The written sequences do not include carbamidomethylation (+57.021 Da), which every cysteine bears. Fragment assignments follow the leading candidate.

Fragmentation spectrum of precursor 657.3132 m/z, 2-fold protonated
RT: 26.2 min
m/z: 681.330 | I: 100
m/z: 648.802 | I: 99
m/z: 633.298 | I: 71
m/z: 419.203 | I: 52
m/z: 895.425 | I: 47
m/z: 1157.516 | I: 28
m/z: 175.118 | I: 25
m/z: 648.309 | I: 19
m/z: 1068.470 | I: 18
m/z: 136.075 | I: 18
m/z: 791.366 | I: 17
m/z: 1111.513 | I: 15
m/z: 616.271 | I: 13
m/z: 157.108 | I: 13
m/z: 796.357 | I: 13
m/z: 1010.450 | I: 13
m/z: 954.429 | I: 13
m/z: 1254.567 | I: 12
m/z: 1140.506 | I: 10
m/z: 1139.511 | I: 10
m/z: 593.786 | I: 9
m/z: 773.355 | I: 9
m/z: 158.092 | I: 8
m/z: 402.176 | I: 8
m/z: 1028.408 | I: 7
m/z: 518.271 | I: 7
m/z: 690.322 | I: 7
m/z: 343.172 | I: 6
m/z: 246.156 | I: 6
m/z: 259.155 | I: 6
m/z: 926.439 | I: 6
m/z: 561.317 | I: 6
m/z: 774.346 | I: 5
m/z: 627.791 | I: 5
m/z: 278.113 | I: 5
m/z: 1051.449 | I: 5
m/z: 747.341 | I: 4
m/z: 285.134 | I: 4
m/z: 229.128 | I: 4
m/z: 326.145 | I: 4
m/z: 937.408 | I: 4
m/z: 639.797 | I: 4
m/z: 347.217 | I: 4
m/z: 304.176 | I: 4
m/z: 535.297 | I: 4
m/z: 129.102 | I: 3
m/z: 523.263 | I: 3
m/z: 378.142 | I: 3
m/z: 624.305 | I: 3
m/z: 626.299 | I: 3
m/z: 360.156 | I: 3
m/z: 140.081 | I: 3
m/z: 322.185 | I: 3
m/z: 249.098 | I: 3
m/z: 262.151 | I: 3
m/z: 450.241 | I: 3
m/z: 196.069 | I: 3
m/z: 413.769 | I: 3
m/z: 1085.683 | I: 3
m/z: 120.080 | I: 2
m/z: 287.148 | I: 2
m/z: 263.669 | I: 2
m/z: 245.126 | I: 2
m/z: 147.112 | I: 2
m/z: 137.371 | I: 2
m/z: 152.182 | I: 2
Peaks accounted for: immonium F = 120.080; immonium Y = 136.075; y1-H2O = 157.108; y1-NH3 = 158.092; y1 = 175.118; y2-NH3 = 229.128; y2 = 246.156; internal YN = 278.113; b2-NH3 = 287.148; b2 = 304.176; y3-NH3 = 343.172; b3-NH3 = 402.176; b3 = 419.203; b4 = 518.271; y4 = 523.263; b5-NH3 = 616.271; y5 = 624.305; b5 = 633.298; p-H2O++ = 648.309; p-NH3++ = 648.802; y6 = 681.330; b6 = 690.322; b7-H2O = 773.355; b7-NH3 = 774.346; b7 = 791.366; y7 = 796.357; y8 = 895.425; a8 = 926.439; b8-NH3 = 937.408; b8 = 954.429; y9 = 1010.450; b9-NH3 = 1051.449; b9 = 1068.470; a10 = 1111.513; b10 = 1139.511; b10 isotope = 1140.506; y10 = 1157.516
Sequence: RFDVDGTYNAR, almost certain
Modified residues: none | Calculated mass: 1312.6160 Da | Error: -3.2 ppm | Explained intensity: 86% | Cleavages seen: 10 of 10 | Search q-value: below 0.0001 | From protein: GAF domain-containing protein (Fjoh_4927, A5FA41) | Location: 680-690 | Neutral mass: 1312.612 Da | Stretches of unproven order: none

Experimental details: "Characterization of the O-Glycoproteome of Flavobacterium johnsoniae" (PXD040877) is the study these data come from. Derived from Flavobacterium johnsoniae UW101. Sample conditions: strain: UW101; extract: SDS-PAGE gel bands, trypsin digest. Protease: trypsin. MS/MS acquired on Orbitrap Fusion Lumos.